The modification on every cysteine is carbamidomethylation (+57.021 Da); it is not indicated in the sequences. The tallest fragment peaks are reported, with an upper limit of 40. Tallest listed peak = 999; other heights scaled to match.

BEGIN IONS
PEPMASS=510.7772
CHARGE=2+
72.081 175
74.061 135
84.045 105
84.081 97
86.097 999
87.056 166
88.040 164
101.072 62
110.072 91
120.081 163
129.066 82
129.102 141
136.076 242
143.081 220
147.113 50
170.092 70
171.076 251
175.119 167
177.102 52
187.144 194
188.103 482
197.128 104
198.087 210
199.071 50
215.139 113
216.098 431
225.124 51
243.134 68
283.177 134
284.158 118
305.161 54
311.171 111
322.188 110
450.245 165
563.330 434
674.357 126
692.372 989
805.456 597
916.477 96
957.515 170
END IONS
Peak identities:
175.119,y1 +R
322.188,y2 +F
450.245,y3 +Q
563.330,y4 +L
692.372,y5 +E
805.456,y6 +I
216.098,b2 +NT
305.161,y2-17
674.357,y5-18
198.087,b2-18
199.071,b2-17
311.171,b3-18
87.056,a1
188.103,a2
187.144,TI-28 internal
197.128,TI-18 internal
215.139,TI internal
225.124,IE-18 internal
243.134,IE internal
74.061,T immonium
84.045,E-18 immonium
86.097,L/I immonium
101.072,Q immonium
120.081,F immonium
Interpretation: NTIELQFR (99%)
Mods: none
Calculated monoisotopic mass: 1019.5400 Da
Mass error: -0.1 ppm
Matched intensity: 74%
Backbone bonds with an ion: 6 of 7
Protein's organism: Nematostella vectensis
Precursor neutral mass: 1019.540 Da

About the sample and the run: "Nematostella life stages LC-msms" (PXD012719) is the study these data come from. The sample analysed here came from Nematostella vectensis. The study compares proteomes, especially toxin abundances, across life stages of the sea anemone Nematostella vectensis. Unfertilized eggs (4 replicates) were re-run separately from other stages to avoid carry-over of abundant adult toxins, and one adult female sample was re-run for comparability with the earlier dataset. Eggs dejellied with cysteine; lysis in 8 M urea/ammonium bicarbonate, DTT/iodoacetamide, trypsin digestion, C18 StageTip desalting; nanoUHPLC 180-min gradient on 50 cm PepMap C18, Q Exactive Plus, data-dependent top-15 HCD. Proteins were subjected to digestion with trypsin. Fragment peaks have been charge-reduced to 1+ wherever their charge could be determined.